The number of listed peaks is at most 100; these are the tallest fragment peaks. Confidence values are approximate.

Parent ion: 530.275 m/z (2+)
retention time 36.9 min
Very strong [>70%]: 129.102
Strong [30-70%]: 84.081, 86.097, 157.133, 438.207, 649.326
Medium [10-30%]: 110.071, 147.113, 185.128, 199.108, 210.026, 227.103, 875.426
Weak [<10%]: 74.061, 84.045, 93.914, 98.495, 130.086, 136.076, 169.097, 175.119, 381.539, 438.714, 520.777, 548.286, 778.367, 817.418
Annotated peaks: y1 +R 175.119; y5 548.286; y6 +T 649.326; y7 +E 778.367; y8 +P 875.426; b2 +AL 185.128; a2 157.133; internal-PE-CO 199.108; internal-PE 227.103; immonium T 74.061; immonium E-H2O 84.045; immonium L/I 86.097
Interpretation: ALPETSTQGR (confidence 99%)
Chemical formula: C43H74N14O17 | Matched intensity: 41% | Bonds covered: 5 of 9 | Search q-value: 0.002 | Precursor neutral mass: 1058.535 Da | Stretches of unproven order: A1-L2, S6-G9

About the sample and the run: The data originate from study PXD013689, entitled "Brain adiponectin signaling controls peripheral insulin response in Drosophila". The origin of the sample is Drosophila melanogaster. The sample: material: whole larvae lysate; extract: anti-Myc immunoprecipitation. Proteins were cut into peptides with trypsin. The instrument was Q Exactive.